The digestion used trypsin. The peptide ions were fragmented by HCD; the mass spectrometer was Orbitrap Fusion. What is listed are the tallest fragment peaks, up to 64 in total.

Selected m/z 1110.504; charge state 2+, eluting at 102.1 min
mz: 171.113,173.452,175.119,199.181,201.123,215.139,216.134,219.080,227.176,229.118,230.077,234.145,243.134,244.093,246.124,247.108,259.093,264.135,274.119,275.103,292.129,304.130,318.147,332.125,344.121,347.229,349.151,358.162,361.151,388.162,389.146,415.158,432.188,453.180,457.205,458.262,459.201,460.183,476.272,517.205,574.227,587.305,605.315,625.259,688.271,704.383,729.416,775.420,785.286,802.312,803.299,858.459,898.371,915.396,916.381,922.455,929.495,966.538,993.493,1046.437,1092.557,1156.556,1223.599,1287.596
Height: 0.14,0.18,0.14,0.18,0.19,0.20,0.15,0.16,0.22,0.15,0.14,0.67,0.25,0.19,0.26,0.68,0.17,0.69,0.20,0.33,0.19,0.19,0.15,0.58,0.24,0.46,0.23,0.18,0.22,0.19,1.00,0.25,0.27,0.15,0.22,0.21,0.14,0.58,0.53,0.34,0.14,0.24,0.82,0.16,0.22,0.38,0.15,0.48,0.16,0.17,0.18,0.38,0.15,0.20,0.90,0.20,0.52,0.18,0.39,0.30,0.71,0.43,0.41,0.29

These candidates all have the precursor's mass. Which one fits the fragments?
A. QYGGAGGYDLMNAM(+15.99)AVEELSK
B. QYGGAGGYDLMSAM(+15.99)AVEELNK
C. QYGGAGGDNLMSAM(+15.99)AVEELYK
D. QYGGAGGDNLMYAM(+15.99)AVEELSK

Option D, QYGGAGGDNLMYAM(+15.99)AVEELSK. Tally of matched b and y ions: 10 for A, 2 for B, 4 for C and 12 for D.

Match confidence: almost certain
Ion assignments: 234.145 is y2+, 347.229 is y3+, 476.272 is y4+, 605.315 is y5+, 704.383 is y6+, 775.420 is y7+, 922.455 is y8+, 993.493 is y9+, 1156.556 is y10+, 1287.596 is y11+, 292.129 is b2+, 349.151 is b3+, 216.134 is y2-H2O+, 458.262 is y4-H2O+, 587.305 is y5-H2O+, 858.459 is y8-CH4SO+, 929.495 is y9-CH4SO+, 1092.557 is y10-CH4SO+, 1223.599 is y11-CH4SO+, 274.119 is b2-H2O+, 275.103 is b2-NH3+, 332.125 is b3-NH3+, 388.162 is b4-H2O+, 389.146 is b4-NH3+, 459.201 is b5-H2O+, 460.183 is b5-NH3+, 517.205 is b6-NH3+, 574.227 is b7-NH3+, 688.271 is b8-H2O+, 802.312 is b9-H2O+, 803.299 is b9-NH3+, 915.396 is b10-H2O+, 916.381 is b10-NH3+, 1046.437 is b11-H2O+, 264.135 is a2+, 171.113 is int AV, 201.123 is int LS, 215.139 is int EL-CO, 219.080 is int AM(+15.99), 229.118 is int VE, 230.077 is int DN, 243.134 is int EL, 259.093 is int EE, 318.147 is int M(+15.99)AV, 344.121 is int GGDN, 358.162 is int VEE, 453.180 is int YAM(+15.99)A